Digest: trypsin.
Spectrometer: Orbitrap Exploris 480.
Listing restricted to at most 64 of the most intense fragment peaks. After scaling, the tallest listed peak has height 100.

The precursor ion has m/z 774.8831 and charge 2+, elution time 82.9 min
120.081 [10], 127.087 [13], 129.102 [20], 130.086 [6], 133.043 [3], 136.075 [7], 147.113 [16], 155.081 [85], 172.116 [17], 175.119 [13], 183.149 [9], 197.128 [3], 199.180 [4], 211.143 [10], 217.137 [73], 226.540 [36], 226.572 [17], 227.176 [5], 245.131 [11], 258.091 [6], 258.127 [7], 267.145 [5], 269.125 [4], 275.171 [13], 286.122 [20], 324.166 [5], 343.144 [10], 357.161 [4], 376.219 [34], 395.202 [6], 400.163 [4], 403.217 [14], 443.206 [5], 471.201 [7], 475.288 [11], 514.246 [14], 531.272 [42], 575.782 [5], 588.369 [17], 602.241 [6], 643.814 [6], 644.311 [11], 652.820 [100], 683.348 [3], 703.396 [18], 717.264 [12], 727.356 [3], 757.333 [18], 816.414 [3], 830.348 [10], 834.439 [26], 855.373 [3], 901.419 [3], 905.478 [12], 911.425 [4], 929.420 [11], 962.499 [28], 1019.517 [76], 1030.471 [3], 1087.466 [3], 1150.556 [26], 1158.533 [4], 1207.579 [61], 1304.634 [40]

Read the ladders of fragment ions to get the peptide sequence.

The precursor at m/z 774.8831, charge 2+, has a neutral mass of 1547.752 Da.

y ladder (C-terminus first), start = water + proton (19.018):
y1 147.113: +128.095 = K
y? 275.171: +128.058 = possibly Q, or A + G
y? 376.219: +101.048 = T
y? 475.288: +99.069 = V
y? 588.369: +113.081 = L/I
y? 703.396: +115.027 = D
y? 834.439: +131.043 = M
y? 905.478: +71.039 = A
y? 962.499: +57.021 = G
y? 1019.517: +57.018 = G
y? 1150.556: +131.039 = M
y? 1207.579: +57.023 = G
y? 1304.634: +97.055 = P
The gap from the last y ion to the whole peptide (MH+) is 244.12, which corresponds to possibly F + P, or L/I + M

From these steps alone: {244.12}PGMGGAMDLVT{128.058}K. L = Leu or Ile.

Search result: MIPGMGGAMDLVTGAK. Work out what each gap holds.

- MI: calculated 244.125, observed 244.12
- GA: calculated 128.059, observed 128.058
The whole peptide comes to 1547.751 Da, against 1547.752 measured.

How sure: 0.99
Matched peaks:
ion	m/z
int(PG-CO)	127.087
y1-H2O	129.102
y1-NH3	130.086
y1	147.113
int(PG)	155.081
int(IP-CO)	183.149
int(IP)	211.143
a2	217.137
b2	245.131
y3	275.171
int(PGM)	286.122
int(PGMG)	343.144
y4	376.219
int(PGMGG)	400.163
int(PGMGGA)	471.201
y5	475.288
y12++	575.782
y6	588.369
y14-H2O++	643.814
y14-NH3++	644.311
y14++	652.820
y7	703.396
y8	834.439
y9	905.478
y10	962.499
y11	1019.517
y12	1150.556
y13	1207.579
y14	1304.634